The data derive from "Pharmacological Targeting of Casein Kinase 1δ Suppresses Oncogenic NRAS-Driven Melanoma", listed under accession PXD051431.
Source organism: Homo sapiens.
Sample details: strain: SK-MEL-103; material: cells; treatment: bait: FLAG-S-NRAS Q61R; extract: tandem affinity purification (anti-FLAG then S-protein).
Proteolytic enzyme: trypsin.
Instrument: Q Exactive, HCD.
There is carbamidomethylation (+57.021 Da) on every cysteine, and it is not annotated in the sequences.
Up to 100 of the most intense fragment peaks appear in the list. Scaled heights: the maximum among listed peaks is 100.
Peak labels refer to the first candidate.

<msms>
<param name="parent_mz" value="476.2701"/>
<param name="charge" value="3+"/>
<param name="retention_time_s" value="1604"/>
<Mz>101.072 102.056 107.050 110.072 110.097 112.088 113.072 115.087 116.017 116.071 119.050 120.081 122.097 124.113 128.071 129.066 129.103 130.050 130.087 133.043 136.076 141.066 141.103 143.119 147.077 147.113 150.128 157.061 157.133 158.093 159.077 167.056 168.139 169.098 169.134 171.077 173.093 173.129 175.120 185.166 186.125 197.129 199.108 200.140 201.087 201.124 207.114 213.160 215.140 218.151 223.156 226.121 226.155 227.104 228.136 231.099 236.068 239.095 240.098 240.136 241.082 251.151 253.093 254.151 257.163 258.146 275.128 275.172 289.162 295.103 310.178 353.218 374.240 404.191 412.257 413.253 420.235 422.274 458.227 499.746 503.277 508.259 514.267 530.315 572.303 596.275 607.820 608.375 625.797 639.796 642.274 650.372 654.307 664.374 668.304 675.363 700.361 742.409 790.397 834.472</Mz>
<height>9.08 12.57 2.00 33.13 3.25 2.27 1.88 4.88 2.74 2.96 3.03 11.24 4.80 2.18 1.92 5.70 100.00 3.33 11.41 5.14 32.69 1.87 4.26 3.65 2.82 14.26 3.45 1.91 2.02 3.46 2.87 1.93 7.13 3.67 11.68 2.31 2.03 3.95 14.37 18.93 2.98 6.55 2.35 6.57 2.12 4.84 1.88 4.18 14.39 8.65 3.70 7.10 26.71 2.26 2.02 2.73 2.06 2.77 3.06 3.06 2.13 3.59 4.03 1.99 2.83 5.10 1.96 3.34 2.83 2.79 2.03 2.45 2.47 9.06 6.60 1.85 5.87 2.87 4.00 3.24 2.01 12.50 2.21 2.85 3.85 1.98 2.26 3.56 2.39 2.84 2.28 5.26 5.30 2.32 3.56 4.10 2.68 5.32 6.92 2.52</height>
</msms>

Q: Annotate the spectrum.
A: y1 +K at 147.113; y2 +Q at 275.172; y3 +V at 374.240; y4 +E at 503.277; y6 +TA at 675.363; y7 +N[Deamidated] at 790.397; y9++ +PQ at 508.259; y10++ +K at 572.303; y11++ +A at 607.820; y12++ +L at 664.374; b2 +VL at 213.160; y1-H2O at 129.103; y1-NH3 at 130.087; y2-H2O at 257.163; y2-NH3 at 258.146; y9-NH3++ at 499.746; a2 at 185.166; imm(Q) at 101.072; imm(E) at 102.056

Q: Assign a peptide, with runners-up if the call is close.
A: VLAKPQN[Deamidated]TAEVQK
ID confidence: 0.98
Alternatives: nothing close

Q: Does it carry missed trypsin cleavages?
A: No.

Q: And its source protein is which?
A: Poliovirus receptor (PVR, P15151), residues 141 to 153.

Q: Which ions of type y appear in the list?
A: y1, y2, y3, y4, y6, y7, y9, y10, y11 and y12.

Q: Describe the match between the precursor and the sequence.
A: Calculation gives m/z 476.2682, hence an error of +4.0 ppm.